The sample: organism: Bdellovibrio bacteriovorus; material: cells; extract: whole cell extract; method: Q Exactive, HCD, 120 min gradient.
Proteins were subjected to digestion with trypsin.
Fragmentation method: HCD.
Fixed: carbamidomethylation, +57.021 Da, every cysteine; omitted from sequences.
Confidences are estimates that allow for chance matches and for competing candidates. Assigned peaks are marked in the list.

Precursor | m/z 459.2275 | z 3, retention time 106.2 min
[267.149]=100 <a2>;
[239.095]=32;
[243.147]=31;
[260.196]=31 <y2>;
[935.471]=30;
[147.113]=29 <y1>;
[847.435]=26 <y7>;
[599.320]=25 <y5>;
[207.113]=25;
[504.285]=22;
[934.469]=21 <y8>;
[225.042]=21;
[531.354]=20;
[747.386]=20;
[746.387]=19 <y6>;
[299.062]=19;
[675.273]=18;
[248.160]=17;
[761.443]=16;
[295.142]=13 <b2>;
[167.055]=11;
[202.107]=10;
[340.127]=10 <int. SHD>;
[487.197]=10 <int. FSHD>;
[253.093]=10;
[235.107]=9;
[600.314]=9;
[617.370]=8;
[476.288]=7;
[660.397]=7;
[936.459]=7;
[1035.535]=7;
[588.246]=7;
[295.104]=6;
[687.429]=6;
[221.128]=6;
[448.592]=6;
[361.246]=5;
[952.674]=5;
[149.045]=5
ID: FFFSTFSHDIK
Chance of being right: 99%
Alternative assignments: none close
Modifications: none
Theoretical neutral mass: 1374.6608 Da
Cleavages seen: 7 of 10
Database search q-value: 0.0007
Neutral mass: 1374.661 Da
Residues whose order the peaks leave open: S7-D9